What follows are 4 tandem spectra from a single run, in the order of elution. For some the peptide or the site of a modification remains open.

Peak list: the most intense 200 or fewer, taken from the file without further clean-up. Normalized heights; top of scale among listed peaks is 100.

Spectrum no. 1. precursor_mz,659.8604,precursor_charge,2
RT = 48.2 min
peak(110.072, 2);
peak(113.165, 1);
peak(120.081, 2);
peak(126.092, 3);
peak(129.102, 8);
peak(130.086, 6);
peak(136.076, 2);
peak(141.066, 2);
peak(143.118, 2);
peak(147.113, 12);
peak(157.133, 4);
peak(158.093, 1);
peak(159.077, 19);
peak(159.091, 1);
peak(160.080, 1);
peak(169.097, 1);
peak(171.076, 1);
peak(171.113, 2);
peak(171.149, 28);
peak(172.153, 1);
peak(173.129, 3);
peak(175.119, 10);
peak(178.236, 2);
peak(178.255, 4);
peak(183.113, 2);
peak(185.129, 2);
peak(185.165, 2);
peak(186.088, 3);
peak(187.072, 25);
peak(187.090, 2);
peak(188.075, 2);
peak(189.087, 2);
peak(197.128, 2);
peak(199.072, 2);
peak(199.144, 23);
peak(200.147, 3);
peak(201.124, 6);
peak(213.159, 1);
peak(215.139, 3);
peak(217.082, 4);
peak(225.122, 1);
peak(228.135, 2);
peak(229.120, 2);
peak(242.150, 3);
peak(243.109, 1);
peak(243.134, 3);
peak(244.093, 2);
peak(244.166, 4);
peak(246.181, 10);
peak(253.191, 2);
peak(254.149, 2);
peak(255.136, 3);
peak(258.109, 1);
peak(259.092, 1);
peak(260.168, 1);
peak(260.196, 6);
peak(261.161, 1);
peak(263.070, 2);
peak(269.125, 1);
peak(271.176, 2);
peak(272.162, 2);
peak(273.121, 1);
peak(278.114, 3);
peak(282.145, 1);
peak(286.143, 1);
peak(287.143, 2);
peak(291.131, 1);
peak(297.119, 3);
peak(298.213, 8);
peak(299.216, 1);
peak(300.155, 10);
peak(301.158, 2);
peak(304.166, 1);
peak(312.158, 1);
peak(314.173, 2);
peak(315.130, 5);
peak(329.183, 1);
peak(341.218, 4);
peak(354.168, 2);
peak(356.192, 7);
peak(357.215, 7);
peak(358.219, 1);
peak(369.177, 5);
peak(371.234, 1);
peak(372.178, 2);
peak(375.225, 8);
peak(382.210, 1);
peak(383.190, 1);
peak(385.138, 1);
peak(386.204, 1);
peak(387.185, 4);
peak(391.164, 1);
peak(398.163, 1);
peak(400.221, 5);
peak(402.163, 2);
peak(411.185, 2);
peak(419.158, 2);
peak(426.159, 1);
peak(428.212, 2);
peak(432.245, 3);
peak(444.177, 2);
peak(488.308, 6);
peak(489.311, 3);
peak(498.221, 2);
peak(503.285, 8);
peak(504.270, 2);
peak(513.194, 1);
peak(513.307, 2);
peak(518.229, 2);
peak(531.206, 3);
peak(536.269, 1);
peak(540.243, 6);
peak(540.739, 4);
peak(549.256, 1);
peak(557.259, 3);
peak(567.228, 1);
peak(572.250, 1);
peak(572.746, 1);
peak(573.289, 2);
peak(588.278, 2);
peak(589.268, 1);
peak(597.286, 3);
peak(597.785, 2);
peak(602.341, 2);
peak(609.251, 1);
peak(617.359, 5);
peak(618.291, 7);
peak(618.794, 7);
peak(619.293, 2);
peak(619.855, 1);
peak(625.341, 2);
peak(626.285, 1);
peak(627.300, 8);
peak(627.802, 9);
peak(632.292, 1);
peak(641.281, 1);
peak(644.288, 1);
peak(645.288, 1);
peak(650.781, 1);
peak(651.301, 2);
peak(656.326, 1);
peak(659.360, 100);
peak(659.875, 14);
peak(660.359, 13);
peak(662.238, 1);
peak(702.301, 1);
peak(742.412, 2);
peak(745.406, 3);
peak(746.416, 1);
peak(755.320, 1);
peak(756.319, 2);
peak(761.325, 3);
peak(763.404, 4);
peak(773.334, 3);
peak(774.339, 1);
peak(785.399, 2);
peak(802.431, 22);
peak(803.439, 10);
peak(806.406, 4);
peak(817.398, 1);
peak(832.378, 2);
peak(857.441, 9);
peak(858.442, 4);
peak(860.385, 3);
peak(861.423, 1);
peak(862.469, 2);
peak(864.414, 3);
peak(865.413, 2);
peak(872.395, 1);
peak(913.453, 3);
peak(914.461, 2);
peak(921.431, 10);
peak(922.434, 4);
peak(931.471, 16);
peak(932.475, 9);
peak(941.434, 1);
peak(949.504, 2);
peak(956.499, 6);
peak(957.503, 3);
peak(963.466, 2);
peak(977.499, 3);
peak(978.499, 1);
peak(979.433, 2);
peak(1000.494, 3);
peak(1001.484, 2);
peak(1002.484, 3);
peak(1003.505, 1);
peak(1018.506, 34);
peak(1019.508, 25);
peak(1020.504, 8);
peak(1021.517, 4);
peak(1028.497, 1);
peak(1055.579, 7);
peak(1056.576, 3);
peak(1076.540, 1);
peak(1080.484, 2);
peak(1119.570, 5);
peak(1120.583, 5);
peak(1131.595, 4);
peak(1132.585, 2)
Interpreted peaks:
659.360 → p++
171.149 → a2
199.144 → b2
147.113 → y1
921.431 → y9
857.441 → y9-CH4SO
375.225 → y3
298.213 → b3
503.285 → y5
129.102 → y1-H2O
1055.579 → y11-CH4SO
357.215 → y3-H2O
956.499 → y10-CH4SO
130.086 → y1-NH3
260.196 → y2
1119.570 → y11
806.406 → y8
858.442 → y9-CH4SO isotope
922.434 → y9 isotope
432.245 → y4
1056.576 → y11-CH4SO isotope
957.503 → y10-CH4SO isotope
1002.484 → y10-H2O
200.147 → b2 isotope
314.173 → int(VVD)
742.412 → y8-CH4SO
228.135 → int(GVA)
244.093 → int(AGD)
419.158 → int(VDM(ox)G)
358.219 → y3-H2O isotope
299.216 → b3 isotope
172.153 → a2 isotope
Proposed peptide: VVVVDM(ox)GVAGDLK picked at isotope +1
Estimated probability: 99%
Calculated monoisotopic mass: 1316.7010 Da | Order not shown by the fragments: M6-V8

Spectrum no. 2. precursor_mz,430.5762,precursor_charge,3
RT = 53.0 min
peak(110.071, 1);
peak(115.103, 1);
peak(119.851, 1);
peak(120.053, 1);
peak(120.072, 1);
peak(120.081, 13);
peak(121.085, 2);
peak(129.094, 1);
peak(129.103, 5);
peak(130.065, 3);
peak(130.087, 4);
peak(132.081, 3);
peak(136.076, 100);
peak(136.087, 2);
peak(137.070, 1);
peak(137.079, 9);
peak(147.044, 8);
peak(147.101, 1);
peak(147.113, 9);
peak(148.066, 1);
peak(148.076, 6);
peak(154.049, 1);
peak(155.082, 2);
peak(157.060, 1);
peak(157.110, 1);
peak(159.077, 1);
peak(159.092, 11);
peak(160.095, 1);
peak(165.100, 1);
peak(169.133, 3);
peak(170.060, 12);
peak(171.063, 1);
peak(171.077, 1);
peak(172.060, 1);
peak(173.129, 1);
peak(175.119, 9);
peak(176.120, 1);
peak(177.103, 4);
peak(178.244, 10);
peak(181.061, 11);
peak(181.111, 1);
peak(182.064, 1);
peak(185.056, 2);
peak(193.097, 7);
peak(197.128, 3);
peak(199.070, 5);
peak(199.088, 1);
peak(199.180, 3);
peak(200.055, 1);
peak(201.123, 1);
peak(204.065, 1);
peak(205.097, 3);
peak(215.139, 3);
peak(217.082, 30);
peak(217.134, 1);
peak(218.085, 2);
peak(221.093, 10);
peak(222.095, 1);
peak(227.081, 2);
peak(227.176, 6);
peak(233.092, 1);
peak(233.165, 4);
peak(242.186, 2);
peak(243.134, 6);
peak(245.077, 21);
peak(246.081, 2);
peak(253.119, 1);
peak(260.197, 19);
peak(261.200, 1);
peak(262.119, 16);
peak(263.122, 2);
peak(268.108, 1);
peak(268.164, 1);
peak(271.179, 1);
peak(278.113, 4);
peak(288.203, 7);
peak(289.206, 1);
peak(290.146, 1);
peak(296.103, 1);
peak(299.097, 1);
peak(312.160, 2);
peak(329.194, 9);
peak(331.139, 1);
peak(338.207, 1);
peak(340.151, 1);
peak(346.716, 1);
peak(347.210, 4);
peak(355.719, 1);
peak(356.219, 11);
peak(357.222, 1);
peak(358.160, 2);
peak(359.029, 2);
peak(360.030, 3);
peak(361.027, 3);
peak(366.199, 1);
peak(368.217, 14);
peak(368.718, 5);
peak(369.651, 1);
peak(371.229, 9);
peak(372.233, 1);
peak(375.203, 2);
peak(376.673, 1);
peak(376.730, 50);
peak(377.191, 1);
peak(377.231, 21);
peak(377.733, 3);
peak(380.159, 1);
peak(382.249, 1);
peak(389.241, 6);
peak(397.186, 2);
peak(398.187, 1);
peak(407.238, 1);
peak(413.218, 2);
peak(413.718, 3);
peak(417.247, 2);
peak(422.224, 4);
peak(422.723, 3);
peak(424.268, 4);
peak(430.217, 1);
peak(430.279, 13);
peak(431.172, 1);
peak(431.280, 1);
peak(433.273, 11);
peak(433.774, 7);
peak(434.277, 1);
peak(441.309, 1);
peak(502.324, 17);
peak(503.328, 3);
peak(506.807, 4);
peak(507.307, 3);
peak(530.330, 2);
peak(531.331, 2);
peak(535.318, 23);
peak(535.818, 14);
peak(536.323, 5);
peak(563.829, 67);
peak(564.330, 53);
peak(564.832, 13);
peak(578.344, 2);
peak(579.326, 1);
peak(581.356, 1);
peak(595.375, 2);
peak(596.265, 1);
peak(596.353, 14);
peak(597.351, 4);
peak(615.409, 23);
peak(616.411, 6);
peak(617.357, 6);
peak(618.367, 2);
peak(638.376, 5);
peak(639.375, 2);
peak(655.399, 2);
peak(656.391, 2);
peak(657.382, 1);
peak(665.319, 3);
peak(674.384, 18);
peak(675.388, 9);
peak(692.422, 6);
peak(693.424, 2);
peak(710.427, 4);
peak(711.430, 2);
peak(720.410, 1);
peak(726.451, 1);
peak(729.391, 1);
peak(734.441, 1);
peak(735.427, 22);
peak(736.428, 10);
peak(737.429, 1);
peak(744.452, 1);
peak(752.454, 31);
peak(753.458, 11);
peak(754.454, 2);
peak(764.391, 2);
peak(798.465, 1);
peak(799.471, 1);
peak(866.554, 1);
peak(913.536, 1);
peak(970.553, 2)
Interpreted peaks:
136.076 → immonium Y
563.829 → y11++
564.330 → y11++ isotope
376.730 → y7++
752.454 → y7
535.318 → y10++
735.427 → y7-NH3
377.231 → y7++ isotope
262.119 → int(GGF)
535.818 → y10++ isotope
368.217 → y7-NH3++
564.832 → y11++ 2nd isotope
120.081 → immonium F
753.458 → y7 isotope
433.273 → y8++
221.093 → b2
736.428 → y7-NH3 isotope
329.194 → y3
137.079 → immonium Y isotope
175.119 → y1
193.097 → a2
433.774 → y8++ isotope
638.376 → y6-NH3
368.718 → y7-NH3++ isotope
536.323 → y10++ 2nd isotope
177.103 → int(GF-CO)
278.113 → b3
506.807 → y9++
424.268 → int(PGLR)
377.733 → y7++ 2nd isotope
507.307 → y9++ isotope
205.097 → int(GF)
263.122 → int(GGF) isotope
155.082 → int(PG)
375.203 → int(GGFI)
639.375 → y6-NH3 isotope
655.399 → y6
121.085 → immonium F isotope
578.344 → int(PGLRPG)
581.356 → y5-NH3
268.164 → int(IPG)
222.095 → b2 isotope
737.429 → y7-NH3 2nd isotope
434.277 → y8++ 2nd isotope
338.207 → y9+++
165.100 → y3++
157.110 → y1-H2O
Proposed peptide: YGGFIPGLRPGR
Estimated probability: 99%
Calculated monoisotopic mass: 1288.7040 Da | Order not shown by the fragments: G7-R9, P10-G11

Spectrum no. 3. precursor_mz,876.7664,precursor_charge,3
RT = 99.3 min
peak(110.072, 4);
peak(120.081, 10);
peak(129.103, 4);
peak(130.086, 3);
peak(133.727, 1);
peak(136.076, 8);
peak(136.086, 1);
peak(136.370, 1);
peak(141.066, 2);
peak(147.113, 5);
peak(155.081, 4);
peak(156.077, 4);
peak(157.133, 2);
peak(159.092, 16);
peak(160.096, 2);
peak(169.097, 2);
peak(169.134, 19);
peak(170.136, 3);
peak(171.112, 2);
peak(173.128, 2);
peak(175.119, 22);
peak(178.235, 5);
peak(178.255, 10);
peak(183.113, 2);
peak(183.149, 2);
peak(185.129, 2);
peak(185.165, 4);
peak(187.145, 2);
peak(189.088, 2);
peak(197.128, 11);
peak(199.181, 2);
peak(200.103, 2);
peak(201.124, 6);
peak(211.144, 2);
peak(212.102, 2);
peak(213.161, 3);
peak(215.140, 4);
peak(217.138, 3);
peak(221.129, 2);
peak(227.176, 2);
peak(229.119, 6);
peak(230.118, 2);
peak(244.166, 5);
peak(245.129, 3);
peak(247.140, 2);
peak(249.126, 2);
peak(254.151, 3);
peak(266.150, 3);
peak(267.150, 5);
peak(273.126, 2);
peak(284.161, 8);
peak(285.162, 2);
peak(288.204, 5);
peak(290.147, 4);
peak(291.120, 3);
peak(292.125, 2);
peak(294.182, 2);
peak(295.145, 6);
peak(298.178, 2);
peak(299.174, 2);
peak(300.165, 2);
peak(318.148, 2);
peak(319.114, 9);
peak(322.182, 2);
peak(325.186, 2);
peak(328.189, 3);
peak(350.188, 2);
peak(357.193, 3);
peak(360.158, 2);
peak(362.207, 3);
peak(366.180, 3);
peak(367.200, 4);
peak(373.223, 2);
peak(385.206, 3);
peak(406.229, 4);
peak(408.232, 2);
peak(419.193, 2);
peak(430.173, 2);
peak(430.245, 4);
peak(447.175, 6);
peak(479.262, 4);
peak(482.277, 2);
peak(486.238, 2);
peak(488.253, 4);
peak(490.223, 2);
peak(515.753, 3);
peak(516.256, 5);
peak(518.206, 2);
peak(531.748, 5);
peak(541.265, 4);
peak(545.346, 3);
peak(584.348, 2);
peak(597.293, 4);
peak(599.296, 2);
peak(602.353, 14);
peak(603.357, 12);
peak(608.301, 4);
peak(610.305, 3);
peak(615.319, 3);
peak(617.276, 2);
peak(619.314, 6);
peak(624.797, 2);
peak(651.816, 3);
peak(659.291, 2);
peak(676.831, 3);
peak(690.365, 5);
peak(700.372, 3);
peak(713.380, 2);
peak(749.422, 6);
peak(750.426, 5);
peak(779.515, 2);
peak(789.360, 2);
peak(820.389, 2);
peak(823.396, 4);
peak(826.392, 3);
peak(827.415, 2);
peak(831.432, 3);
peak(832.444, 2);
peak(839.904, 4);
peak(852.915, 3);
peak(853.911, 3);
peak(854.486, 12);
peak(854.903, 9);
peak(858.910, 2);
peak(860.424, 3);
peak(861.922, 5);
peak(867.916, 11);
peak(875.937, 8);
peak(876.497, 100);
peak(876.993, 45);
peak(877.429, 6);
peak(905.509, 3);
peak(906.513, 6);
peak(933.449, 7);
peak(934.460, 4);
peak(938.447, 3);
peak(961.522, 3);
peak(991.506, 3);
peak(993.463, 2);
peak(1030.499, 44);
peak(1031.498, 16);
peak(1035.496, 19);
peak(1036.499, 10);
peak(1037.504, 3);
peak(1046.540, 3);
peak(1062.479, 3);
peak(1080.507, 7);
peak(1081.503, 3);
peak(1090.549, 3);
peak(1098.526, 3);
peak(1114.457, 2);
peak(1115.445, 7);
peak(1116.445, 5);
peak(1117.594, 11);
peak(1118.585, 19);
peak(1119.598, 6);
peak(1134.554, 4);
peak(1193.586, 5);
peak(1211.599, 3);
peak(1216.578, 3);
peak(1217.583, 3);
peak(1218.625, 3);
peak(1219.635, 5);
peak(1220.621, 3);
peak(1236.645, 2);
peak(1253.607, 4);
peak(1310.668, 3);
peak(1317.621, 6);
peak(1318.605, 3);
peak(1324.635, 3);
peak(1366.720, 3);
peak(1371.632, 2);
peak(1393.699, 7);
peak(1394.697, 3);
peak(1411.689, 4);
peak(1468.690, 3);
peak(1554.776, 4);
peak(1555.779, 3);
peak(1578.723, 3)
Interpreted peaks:
1030.499 → y10
175.119 → y1
1031.498 → y10 isotope
159.092 → immonium W
1393.699 → b14-H2O
933.449 → y9
1080.507 → b11-H2O
1317.621 → y12
619.314 → y5
229.119 → b2
201.124 → a2
516.256 → y10++ isotope
1193.586 → b12-H2O
690.365 → y6
288.204 → y2
608.301 → b5
110.072 → immonium H
934.460 → y9 isotope
479.262 → b4
597.293 → b12-H2O++
823.396 → b8
1411.689 → b14
515.753 → y10++
366.180 → b3
1098.526 → b11
1394.697 → b14-H2O isotope
1217.583 → y11 isotope
1216.578 → y11
1081.503 → b11-H2O isotope
1310.668 → b13
1211.599 → b12
993.463 → b10-H2O
212.102 → int(PGG)
160.096 → immonium W isotope
Proposed peptide: DIHLETGGSTSLVTWPGGEAAMELR picked at isotope +1
Estimated probability: 99%
Calculated monoisotopic mass: 2626.2697 Da | Order not shown by the fragments: D1-I2, T6-G8, S9-S11, G17-E19, A21-E23

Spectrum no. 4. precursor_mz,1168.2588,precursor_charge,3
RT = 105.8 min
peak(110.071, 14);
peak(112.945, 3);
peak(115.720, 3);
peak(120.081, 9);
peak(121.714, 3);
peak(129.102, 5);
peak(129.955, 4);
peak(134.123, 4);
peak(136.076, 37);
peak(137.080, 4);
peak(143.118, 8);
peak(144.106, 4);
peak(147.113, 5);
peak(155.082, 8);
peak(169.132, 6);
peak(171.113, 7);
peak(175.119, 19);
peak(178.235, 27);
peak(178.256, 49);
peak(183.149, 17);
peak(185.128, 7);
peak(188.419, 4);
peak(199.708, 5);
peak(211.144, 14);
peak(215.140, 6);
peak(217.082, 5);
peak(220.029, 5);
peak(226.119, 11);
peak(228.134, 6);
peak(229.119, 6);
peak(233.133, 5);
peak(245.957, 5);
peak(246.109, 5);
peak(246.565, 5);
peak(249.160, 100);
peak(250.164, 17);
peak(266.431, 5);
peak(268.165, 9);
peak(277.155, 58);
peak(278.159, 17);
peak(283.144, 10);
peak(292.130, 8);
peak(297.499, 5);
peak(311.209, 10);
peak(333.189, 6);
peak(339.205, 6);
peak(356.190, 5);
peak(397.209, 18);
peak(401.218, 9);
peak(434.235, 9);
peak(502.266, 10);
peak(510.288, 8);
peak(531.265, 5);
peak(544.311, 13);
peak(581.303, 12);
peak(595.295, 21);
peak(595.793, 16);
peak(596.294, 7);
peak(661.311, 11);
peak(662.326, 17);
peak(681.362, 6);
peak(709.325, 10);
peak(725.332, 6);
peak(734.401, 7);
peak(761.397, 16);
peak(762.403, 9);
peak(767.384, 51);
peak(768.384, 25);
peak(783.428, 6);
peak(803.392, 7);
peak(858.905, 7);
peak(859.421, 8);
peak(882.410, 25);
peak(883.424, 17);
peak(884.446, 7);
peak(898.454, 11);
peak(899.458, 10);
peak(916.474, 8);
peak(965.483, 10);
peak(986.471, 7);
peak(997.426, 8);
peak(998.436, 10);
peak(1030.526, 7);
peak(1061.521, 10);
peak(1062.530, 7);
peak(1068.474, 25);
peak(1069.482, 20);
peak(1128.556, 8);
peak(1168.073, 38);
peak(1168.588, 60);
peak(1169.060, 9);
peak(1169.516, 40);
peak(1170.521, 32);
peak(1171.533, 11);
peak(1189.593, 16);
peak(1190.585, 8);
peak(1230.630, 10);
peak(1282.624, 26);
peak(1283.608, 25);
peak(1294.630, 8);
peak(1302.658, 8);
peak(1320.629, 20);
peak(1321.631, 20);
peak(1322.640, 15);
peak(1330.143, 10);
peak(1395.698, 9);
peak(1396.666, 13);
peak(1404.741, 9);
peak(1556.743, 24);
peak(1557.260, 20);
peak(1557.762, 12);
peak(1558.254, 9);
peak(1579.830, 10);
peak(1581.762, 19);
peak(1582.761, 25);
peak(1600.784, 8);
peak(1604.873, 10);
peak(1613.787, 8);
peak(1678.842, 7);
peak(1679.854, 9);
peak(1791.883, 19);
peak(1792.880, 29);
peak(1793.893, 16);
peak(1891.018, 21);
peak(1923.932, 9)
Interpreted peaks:
249.160 → a2
277.155 → b2
767.384 → y6
136.076 → immonium Y
1792.880 → y16 isotope
1282.624 → y11
768.384 → y6 isotope
1582.761 → y14 isotope
1068.474 → y9
882.410 → y7
1556.743 → y28++
1321.631 → y23-NH3++
1069.482 → y9 isotope
1791.883 → y16
1581.762 → y14
175.119 → y1
397.209 → int(PIGE)
183.149 → int(LP-CO)
278.159 → b2 isotope
250.164 → a2 isotope
1793.893 → y16 2nd isotope
211.144 → int(LP)
110.071 → immonium H
544.311 → b5
581.303 → y5
226.119 → int(PGA)
1330.143 → y23++
998.436 → y8 isotope
1395.698 → y12
434.235 → y4
120.081 → immonium F
268.165 → int(LPG)
143.118 → int(IG-CO)
997.426 → y8
1613.787 → b29++
1294.630 → y22++
155.082 → int(PG)
185.128 → int(AI)
171.113 → int(IG)
339.205 → int(LPGA)
215.140 → int(LT)
229.119 → int(ID)
333.189 → y3
137.080 → immonium Y isotope
Proposed peptide: YILPGAIDAHVHYQ(deam)MPIGELLTADDWFTGTR picked at isotope +1
Estimated probability: 75%
Runners-up: YILPGAIDAHVHYQMPIGELLTADDWFTGTR picked at isotope +2, 15%

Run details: Species of origin: Moorella thermoacetica ATCC 39073. Proteolytic enzyme: trypsin. Instrument: Orbitrap Fusion Lumos (fragmentation by HCD).